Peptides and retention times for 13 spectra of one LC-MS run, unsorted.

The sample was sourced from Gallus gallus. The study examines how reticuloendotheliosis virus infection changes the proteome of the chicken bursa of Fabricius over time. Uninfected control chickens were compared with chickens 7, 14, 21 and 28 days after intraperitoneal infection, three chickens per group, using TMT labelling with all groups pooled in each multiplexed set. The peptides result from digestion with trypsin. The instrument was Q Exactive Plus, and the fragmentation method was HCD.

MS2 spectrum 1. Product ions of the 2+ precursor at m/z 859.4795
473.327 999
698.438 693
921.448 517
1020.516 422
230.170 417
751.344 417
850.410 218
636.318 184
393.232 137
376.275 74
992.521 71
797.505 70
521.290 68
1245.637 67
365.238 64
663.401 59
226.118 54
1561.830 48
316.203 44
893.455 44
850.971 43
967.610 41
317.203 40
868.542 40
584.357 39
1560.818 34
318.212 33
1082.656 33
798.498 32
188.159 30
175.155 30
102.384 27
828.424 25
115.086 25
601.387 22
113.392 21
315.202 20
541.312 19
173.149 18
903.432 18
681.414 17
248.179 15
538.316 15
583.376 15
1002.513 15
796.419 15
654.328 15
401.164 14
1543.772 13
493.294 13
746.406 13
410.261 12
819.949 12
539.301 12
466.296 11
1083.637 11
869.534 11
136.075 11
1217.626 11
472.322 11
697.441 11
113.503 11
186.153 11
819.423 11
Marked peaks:
m/z 376.275: y1
m/z 473.327: y2
m/z 601.387: y3
m/z 698.438: y4
m/z 797.505: y5
m/z 868.542: y6
m/z 967.610: y7
m/z 393.232: b1
m/z 521.290: b2
m/z 636.318: b3
m/z 751.344: b4
m/z 850.410: b5
m/z 921.448: b6
m/z 1020.516: b7
m/z 1245.637: b9
m/z 583.376: y3-H2O
m/z 584.357: y3-NH3
m/z 681.414: y4-NH3
m/z 903.432: b6-H2O
m/z 1002.513: b7-H2O
m/z 365.238: a1
m/z 493.294: a2
m/z 893.455: a6
m/z 992.521: a7
m/z 1217.626: a9
m/z 850.971: p-NH3^2
m/z 226.118: internal-PQ
m/z 401.164: internal-DDVA
m/z 136.075: immonium Y
m/z 230.170: cleaved tag
Possible sequences:
- [+229.1629]-YQDDVAVPQPK[+229.1629] (prob. 0.99)
Elution time: 19.6 minutes

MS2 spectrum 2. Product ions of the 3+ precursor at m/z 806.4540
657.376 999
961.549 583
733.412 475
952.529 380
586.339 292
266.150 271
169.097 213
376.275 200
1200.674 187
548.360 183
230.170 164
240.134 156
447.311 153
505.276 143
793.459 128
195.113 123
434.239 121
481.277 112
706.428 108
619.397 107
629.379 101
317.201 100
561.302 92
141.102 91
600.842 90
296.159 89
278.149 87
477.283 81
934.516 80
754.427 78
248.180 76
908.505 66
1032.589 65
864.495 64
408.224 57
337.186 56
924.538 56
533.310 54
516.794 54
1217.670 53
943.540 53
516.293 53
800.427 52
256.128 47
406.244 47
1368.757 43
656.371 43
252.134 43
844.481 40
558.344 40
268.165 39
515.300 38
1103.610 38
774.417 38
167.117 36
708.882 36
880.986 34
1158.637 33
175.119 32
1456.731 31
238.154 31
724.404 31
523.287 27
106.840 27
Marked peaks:
m/z 376.275: y1
m/z 447.311: y2
m/z 548.360: y3
m/z 619.397: y4
m/z 706.428: y5
m/z 793.459: y6
m/z 864.495: y7
m/z 961.549: y8
m/z 481.277: y8^2
m/z 1032.589: y9
m/z 516.794: y9^2
m/z 1200.674: y11
m/z 600.842: y11^2
m/z 1368.757: y13
m/z 733.412: y14^2
m/z 880.986: y17^2
m/z 317.201: b1
m/z 515.300: b3
m/z 586.339: b4
m/z 657.376: b5
m/z 754.427: b6
m/z 952.529: b8
m/z 1217.670: b11
m/z 943.540: y8-H2O
m/z 724.404: y14-H2O^2
m/z 934.516: b8-H2O
m/z 558.344: a4
m/z 629.379: a5
m/z 924.538: a8
m/z 141.102: internal-AP-CO
m/z 167.117: internal-PP-CO
m/z 169.097: internal-AP
m/z 195.113: internal-PP
m/z 240.134: internal-AAP
m/z 256.128: internal-PAS
m/z 266.150: internal-APP
m/z 278.149: internal-PPT-H2O
m/z 296.159: internal-PPT
m/z 337.186: internal-AAPP
m/z 408.224: internal-PAPAA
m/z 434.239: internal-PPAPA
m/z 505.276: internal-PPAPAA
m/z 561.302: internal-PPTPPA
m/z 230.170: cleaved tag
Possible sequences:
- [+229.1629]-SPTAAPPTPPAPAAPASSATAK[+229.1629] (prob. 0.99)
Elution time: 19.7 minutes

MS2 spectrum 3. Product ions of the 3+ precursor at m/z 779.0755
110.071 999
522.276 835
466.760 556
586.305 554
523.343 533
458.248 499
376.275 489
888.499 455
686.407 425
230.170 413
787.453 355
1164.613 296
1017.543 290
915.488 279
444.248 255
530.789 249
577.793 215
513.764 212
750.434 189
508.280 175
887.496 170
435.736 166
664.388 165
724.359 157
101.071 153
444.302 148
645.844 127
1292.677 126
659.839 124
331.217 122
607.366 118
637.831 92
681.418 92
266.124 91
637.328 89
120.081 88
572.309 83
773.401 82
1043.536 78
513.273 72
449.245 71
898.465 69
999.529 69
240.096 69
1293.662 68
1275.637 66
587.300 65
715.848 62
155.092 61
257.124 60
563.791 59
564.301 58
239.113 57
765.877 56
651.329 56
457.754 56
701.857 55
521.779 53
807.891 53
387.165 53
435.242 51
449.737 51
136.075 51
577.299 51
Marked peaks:
m/z 376.275: y1
m/z 523.343: y2
m/z 686.407: y3
m/z 787.453: y4
m/z 888.499: y5
m/z 1017.543: y6
m/z 1164.613: y7
m/z 1292.677: y8
m/z 331.217: b1
m/z 444.302: b2
m/z 607.366: b3
m/z 664.388: b4
m/z 915.488: b6
m/z 458.248: b6^2
m/z 1043.536: b7
m/z 522.276: b7^2
m/z 586.305: b8^2
m/z 659.839: b9^2
m/z 724.359: b10^2
m/z 999.529: y6-H2O
m/z 1275.637: y8-NH3
m/z 637.831: y8-H2O^2
m/z 701.857: y9-H2O^2
m/z 898.465: b6-NH3
m/z 449.245: b6-H2O^2
m/z 449.737: b6-NH3^2
m/z 513.273: b7-H2O^2
m/z 513.764: b7-NH3^2
m/z 577.299: b8-H2O^2
m/z 577.793: b8-NH3^2
m/z 651.329: b9-NH3^2
m/z 715.848: b10-NH3^2
m/z 765.877: b11-H2O^2
m/z 887.496: a6
m/z 773.401: p-NH3^3
m/z 257.124: internal-QQ
m/z 266.124: internal-HQ
m/z 101.071: immonium Q
m/z 110.071: immonium H
m/z 120.081: immonium F
m/z 136.075: immonium Y
m/z 230.170: cleaved tag
Possible sequences:
- [+229.1629]-TLYGNHQQFETTYFK[+229.1629] (prob. 0.99)
Elution time: 22.9 minutes

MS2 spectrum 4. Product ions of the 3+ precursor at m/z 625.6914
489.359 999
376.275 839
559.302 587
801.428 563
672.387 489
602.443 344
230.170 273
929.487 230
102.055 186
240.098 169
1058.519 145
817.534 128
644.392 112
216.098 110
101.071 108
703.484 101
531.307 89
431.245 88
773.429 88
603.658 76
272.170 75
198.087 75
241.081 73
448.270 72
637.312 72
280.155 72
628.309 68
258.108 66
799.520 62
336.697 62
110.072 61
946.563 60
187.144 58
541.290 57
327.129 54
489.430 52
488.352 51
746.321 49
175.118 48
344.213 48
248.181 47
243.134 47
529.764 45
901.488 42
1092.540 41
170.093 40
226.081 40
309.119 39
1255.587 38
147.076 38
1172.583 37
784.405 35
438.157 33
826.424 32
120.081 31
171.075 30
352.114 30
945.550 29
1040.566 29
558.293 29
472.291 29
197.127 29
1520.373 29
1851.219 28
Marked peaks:
m/z 376.275: y1
m/z 489.359: y2
m/z 602.443: y3
m/z 703.484: y4
m/z 817.534: y5
m/z 344.213: b1
m/z 431.245: b2
m/z 559.302: b3
m/z 672.387: b4
m/z 801.428: b5
m/z 929.487: b6
m/z 1172.583: b8
m/z 799.520: y5-H2O
m/z 541.290: b3-H2O
m/z 784.405: b5-NH3
m/z 531.307: a3
m/z 644.392: a4
m/z 773.429: a5
m/z 901.488: a6
m/z 198.087: internal-SQ-H2O
m/z 216.098: internal-SQ
m/z 240.098: internal-EQ-H2O
m/z 243.134: internal-LE
m/z 258.108: internal-EQ
m/z 101.071: immonium Q
m/z 102.055: immonium E
m/z 230.170: cleaved tag
Possible sequences:
- [+229.1629]-NSQLEQENTLLK[+229.1629] (prob. 0.99)
Elution time: 21.2 minutes

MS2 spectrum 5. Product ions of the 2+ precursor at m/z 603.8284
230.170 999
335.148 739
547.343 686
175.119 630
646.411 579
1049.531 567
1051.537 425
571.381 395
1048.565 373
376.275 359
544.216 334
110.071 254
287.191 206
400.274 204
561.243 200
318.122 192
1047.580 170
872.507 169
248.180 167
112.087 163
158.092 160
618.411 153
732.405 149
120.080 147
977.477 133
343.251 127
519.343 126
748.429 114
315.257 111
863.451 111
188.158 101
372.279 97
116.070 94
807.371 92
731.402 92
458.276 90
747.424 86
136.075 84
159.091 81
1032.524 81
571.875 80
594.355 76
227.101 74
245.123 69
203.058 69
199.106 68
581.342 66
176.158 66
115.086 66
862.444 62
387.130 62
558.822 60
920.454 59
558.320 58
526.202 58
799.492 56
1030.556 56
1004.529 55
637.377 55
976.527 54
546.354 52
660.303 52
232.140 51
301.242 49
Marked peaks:
m/z 175.119: y1
m/z 335.148: y2
m/z 561.243: y4
m/z 660.303: y5
m/z 807.371: y6
m/z 920.454: y7
m/z 287.191: b1
m/z 400.274: b2
m/z 547.343: b3
m/z 646.411: b4
m/z 872.507: b6
m/z 1032.524: b7
m/z 158.092: y1-NH3
m/z 318.122: y2-NH3
m/z 544.216: y4-NH3
m/z 372.279: a2
m/z 519.343: a3
m/z 618.411: a4
m/z 199.106: internal-PE-CO
m/z 227.101: internal-PE
m/z 387.130: internal-PEC[+57.0215]
m/z 112.087: immonium R-NH3
m/z 120.080: immonium F
m/z 230.170: cleaved tag
Possible sequences:
- [+229.1629]-GLFVPEC[+57.0215]R (prob. 0.99)
Elution time: 22.0 minutes

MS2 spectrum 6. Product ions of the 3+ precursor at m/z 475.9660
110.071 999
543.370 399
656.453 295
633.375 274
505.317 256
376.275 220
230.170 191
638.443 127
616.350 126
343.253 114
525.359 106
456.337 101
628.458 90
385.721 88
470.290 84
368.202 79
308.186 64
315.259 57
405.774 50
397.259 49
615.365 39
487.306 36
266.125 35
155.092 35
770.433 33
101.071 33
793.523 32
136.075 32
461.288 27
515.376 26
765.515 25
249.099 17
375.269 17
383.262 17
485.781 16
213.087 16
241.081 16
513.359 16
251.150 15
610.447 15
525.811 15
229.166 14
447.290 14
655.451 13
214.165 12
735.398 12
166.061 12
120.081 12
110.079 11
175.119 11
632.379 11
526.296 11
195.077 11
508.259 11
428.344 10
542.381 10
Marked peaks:
m/z 376.275: y1
m/z 505.317: y2
m/z 633.375: y3
m/z 770.433: y4
m/z 385.721: y4^2
m/z 485.781: y6^2
m/z 343.253: b1
m/z 456.337: b2
m/z 543.370: b3
m/z 656.453: b4
m/z 397.259: b5^2
m/z 461.288: b6^2
m/z 525.811: b7^2
m/z 487.306: y2-H2O
m/z 615.365: y3-H2O
m/z 616.350: y3-NH3
m/z 308.186: y3-H2O^2
m/z 525.359: b3-H2O
m/z 638.443: b4-H2O
m/z 315.259: a1
m/z 428.344: a2
m/z 515.376: a3
m/z 628.458: a4
m/z 470.290: p-NH3^3
m/z 251.150: internal-LH
m/z 266.125: internal-HQ
m/z 101.071: immonium Q
m/z 110.071: immonium H
m/z 230.170: cleaved tag
Possible sequences:
- [+229.1629]-IISLHQEK[+229.1629] (prob. 0.99)
Elution time: 18.4 minutes

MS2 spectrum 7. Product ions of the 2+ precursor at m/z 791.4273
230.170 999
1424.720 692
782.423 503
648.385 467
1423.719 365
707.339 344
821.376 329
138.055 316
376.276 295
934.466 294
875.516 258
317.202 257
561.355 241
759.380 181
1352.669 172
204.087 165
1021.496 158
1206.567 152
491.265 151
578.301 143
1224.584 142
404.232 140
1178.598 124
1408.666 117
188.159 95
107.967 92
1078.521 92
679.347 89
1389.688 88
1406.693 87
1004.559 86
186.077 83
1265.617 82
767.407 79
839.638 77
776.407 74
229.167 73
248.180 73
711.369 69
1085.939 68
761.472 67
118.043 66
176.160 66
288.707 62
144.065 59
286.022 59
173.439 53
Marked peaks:
m/z 376.276: y1
m/z 561.355: y3
m/z 648.385: y4
m/z 761.472: y5
m/z 875.516: y6
m/z 1004.559: y7
m/z 317.202: b1
m/z 404.232: b2
m/z 491.265: b3
m/z 578.301: b4
m/z 707.339: b5
m/z 821.376: b6
m/z 934.466: b7
m/z 1021.496: b8
m/z 1078.521: b9
m/z 1206.567: b10
m/z 679.347: a5
m/z 782.423: p-H2O^2
m/z 230.170: cleaved tag
Possible sequences:
- [+229.1629]-SSSSENLSGQK[+229.1629] (prob. 0.99)
Elution time: 11.0 minutes

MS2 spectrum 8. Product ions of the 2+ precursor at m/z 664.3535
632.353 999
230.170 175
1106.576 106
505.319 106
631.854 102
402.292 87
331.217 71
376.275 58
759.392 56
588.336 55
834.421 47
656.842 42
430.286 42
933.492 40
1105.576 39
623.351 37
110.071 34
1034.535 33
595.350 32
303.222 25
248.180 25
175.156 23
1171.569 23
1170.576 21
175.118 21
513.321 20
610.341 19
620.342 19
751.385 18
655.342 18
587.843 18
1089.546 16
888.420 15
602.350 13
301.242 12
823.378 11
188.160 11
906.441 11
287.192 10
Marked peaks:
m/z 376.275: y1
m/z 505.319: y2
m/z 620.342: y3
m/z 751.385: y4
m/z 331.217: b1
m/z 430.286: b2
m/z 823.378: b5
m/z 834.421: y5-CH4SO
m/z 933.492: y6-CH4SO
m/z 513.321: b3-CH4SO
m/z 759.392: b5-CH4SO
m/z 303.222: a1
m/z 402.292: a2
m/z 632.353: p-CH4SO^2
m/z 655.342: p-H2O^2
m/z 230.170: cleaved tag
Possible sequences:
- [+229.1629]-TVM[+15.9949]MDEK[+229.1629] (prob. 0.95)
Elution time: 15.1 minutes

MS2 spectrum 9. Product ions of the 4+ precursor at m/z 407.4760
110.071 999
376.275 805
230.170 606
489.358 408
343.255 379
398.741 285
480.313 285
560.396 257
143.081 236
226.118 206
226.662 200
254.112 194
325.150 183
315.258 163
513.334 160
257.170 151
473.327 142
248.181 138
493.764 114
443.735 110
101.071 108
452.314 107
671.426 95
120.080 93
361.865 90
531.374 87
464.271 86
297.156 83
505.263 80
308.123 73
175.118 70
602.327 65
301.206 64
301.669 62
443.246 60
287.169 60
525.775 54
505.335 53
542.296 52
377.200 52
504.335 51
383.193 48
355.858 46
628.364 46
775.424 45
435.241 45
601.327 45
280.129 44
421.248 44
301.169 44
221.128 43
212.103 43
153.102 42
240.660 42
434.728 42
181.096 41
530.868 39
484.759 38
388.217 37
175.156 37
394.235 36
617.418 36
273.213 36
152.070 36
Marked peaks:
m/z 376.275: y1
m/z 513.334: y2
m/z 257.170: y2^2
m/z 628.364: y3
m/z 775.424: y4
m/z 388.217: y4^2
m/z 383.193: y7^3
m/z 343.255: b1
m/z 480.313: b2
m/z 240.660: b2^2
m/z 443.246: y5-H2O^2
m/z 443.735: y5-NH3^2
m/z 315.258: a1
m/z 452.314: a2
m/z 101.071: immonium Q
m/z 110.071: immonium H
m/z 120.080: immonium F
m/z 230.170: cleaved tag
Possible sequences:
- [+229.1629]-LHPM[+15.9949]QFDHK[+229.1629] (prob. 0.99)
Elution time: 13.4 minutes

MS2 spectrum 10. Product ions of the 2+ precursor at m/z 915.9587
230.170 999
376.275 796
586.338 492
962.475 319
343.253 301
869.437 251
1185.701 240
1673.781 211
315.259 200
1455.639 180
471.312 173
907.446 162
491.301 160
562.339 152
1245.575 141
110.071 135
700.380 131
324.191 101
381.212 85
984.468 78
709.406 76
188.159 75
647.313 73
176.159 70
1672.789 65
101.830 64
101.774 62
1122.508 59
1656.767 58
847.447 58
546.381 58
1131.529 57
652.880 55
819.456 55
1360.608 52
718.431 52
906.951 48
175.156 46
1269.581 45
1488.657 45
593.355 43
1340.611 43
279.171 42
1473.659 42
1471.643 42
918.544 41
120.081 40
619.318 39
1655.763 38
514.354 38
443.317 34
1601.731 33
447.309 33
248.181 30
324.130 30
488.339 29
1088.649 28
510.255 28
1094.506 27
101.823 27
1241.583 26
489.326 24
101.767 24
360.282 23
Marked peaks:
m/z 376.275: y1
m/z 491.301: y2
m/z 562.339: y3
m/z 709.406: y4
m/z 869.437: y5
m/z 984.468: y6
m/z 1131.529: y7
m/z 1245.575: y8
m/z 1360.608: y9
m/z 1488.657: y10
m/z 343.253: b1
m/z 471.312: b2
m/z 586.338: b3
m/z 700.380: b4
m/z 847.447: b5
m/z 962.475: b6
m/z 1122.508: b7
m/z 1269.581: b8
m/z 1340.611: b9
m/z 1455.639: b10
m/z 1471.643: y10-NH3
m/z 315.259: a1
m/z 443.317: a2
m/z 819.456: a5
m/z 1094.506: a7
m/z 1241.583: a8
m/z 906.951: p-H2O^2
m/z 907.446: p-NH3^2
m/z 120.081: immonium F
m/z 230.170: cleaved tag
Possible sequences:
- [+229.1629]-LQDNFDC[+57.0215]FADK[+229.1629] (prob. 0.99)
Elution time: 26.2 minutes

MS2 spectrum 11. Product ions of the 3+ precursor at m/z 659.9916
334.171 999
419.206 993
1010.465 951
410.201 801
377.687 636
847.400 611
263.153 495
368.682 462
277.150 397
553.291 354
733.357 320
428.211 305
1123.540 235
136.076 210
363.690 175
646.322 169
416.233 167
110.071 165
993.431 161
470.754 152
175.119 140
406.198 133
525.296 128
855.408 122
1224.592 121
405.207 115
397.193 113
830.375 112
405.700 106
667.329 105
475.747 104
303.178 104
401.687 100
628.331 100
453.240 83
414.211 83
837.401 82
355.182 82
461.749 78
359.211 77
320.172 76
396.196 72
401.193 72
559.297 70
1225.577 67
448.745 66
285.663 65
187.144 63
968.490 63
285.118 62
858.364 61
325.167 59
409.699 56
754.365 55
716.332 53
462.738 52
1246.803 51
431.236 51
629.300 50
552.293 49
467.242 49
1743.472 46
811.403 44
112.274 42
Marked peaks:
m/z 175.119: y1
m/z 303.178: y2
m/z 431.236: y3
m/z 559.297: y4
m/z 646.322: y5
m/z 733.357: y6
m/z 847.400: y7
m/z 1010.465: y8
m/z 1123.540: y9
m/z 1224.592: y10
m/z 359.211: b1
m/z 416.233: b2
m/z 553.291: b3
m/z 277.150: b3^2
m/z 667.329: b4
m/z 334.171: b4^2
m/z 754.365: b5
m/z 377.687: b5^2
m/z 855.408: b6
m/z 428.211: b6^2
m/z 968.490: b7
m/z 414.211: y3-NH3
m/z 629.300: y5-NH3
m/z 716.332: y6-NH3
m/z 830.375: y7-NH3
m/z 993.431: y8-NH3
m/z 325.167: b4-H2O^2
m/z 368.682: b5-H2O^2
m/z 837.401: b6-H2O
m/z 419.206: b6-H2O^2
m/z 475.747: b7-H2O^2
m/z 525.296: a3
m/z 110.071: immonium H
m/z 136.076: immonium Y
Possible sequences:
- [+229.1629]-EGHNSTIYNSSQQQR (prob. 0.99)
Elution time: 7.9 minutes

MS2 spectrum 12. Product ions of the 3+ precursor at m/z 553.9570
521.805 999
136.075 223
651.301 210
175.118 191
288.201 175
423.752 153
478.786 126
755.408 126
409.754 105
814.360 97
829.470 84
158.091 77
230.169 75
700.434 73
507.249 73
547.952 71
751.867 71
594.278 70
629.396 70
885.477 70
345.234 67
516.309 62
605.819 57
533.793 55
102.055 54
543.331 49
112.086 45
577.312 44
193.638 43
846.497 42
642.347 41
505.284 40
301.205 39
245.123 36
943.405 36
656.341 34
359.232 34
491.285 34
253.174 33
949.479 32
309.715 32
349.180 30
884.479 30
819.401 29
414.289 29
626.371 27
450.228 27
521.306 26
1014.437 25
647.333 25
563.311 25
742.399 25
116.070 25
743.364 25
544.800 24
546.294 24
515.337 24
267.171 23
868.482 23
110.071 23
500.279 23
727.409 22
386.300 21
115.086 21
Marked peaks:
m/z 175.118: y1
m/z 349.180: y3
m/z 450.228: y4
m/z 507.249: y5
m/z 594.278: y6
m/z 651.301: y7
m/z 814.360: y8
m/z 943.405: y9
m/z 1014.437: y10
m/z 193.638: b1^2
m/z 267.171: b2^2
m/z 359.232: b4^2
m/z 846.497: b5
m/z 423.752: b5^2
m/z 505.284: b6^2
m/z 533.793: b7^2
m/z 577.312: b8^2
m/z 605.819: b9^2
m/z 656.341: b10^2
m/z 158.091: y1-NH3
m/z 245.123: y2-NH3
m/z 516.309: b2-NH3
m/z 629.396: b3-NH3
m/z 700.434: b4-NH3
m/z 829.470: b5-NH3
m/z 647.333: b10-H2O^2
m/z 547.952: p-H2O^3
m/z 102.055: immonium E
m/z 112.086: immonium R-NH3
m/z 136.075: immonium Y
m/z 230.169: cleaved tag
Possible sequences:
- [+229.1629]-RFLAEYGSGTSSR (prob. 0.90)
Elution time: 15.6 minutes

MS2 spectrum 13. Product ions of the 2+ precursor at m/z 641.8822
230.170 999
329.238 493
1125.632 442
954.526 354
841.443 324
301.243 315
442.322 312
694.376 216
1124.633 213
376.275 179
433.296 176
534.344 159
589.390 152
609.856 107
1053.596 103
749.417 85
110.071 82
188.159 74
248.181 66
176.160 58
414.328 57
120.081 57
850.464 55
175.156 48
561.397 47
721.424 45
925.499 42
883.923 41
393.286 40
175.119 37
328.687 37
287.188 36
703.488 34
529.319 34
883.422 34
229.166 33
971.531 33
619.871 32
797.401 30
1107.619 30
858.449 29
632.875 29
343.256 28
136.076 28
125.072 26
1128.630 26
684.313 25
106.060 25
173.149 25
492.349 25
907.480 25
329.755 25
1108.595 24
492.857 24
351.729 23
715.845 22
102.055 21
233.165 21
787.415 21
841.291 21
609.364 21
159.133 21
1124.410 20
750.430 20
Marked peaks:
m/z 376.275: y1
m/z 433.296: y2
m/z 534.344: y3
m/z 694.376: y4
m/z 841.443: y5
m/z 954.526: y6
m/z 329.238: b1
m/z 442.322: b2
m/z 589.390: b3
m/z 749.417: b4
m/z 850.464: b5
m/z 907.480: b6
m/z 301.243: a1
m/z 414.328: a2
m/z 561.397: a3
m/z 721.424: a4
m/z 632.875: p-H2O^2
m/z 120.081: immonium F
m/z 230.170: cleaved tag
Possible sequences:
- [+229.1629]-VLFC[+57.0215]TGK[+229.1629] (prob. 0.90)
- [+229.1629]-VIFC[+57.0215]TGK[+229.1629] (prob. 0.10)
Elution time: 24.6 minutes